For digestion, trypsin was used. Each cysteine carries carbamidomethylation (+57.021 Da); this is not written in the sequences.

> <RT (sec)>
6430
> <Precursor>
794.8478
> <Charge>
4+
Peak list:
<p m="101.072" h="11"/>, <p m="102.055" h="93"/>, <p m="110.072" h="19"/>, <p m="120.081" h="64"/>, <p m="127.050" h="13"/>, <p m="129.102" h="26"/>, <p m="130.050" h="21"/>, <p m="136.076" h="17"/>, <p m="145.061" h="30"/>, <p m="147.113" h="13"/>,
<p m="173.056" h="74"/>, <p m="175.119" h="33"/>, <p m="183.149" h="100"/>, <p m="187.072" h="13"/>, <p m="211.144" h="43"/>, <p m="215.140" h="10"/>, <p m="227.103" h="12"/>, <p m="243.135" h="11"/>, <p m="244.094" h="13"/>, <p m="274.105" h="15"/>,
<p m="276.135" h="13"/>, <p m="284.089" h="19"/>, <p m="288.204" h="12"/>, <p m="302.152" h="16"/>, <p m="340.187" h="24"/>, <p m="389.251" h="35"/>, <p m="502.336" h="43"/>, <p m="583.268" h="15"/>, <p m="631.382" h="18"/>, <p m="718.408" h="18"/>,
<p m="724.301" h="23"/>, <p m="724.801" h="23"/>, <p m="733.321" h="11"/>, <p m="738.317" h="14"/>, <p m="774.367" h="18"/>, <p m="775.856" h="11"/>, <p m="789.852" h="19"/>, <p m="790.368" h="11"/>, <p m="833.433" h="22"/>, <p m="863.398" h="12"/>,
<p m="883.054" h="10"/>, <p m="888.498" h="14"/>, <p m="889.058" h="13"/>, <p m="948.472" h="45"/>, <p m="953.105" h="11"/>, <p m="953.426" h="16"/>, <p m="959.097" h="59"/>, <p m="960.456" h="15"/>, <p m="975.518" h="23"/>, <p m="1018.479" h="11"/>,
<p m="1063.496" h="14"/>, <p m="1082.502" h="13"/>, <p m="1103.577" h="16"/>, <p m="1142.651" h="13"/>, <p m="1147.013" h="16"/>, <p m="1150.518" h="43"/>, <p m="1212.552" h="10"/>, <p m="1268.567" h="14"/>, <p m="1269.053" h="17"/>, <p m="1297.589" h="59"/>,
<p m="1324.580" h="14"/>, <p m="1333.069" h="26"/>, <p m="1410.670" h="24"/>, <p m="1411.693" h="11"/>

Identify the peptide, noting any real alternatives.
DGEPIENEEEDDEKHIFSDDS(fo)SELTIR 85%

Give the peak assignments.
102.055 (imm(E)); 110.072 (imm(H)); 120.081 (imm(F)); 145.061 (a2); 173.056 (b2); 175.119 (y1); 183.149 (internal PI-CO); 187.072 (internal GE); 211.144 (internal PI); 215.140 (internal LT); 227.103 (internal EP); 243.135 (internal IE); 244.094 (internal EN); 274.105 (a3); 284.089 (b3-H2O); 288.204 (y2); 340.187 (internal EPI); 389.251 (y3); 502.336 (y4); 631.382 (y5); 718.408 (y6); 774.367 (y13^2+); 833.433 (y7); 889.058 (y22^3+); 948.472 (y8); 959.097 (y24^3+); 960.456 (y16^2+); 1063.496 (y9); 1082.502 (y18^2+); 1147.013 (y19^2+); 1150.518 (y10); 1268.567 (y21^2+); 1297.589 (y11); 1324.580 (y22-NH3^2+); 1333.069 (y22^2+); 1410.670 (y12)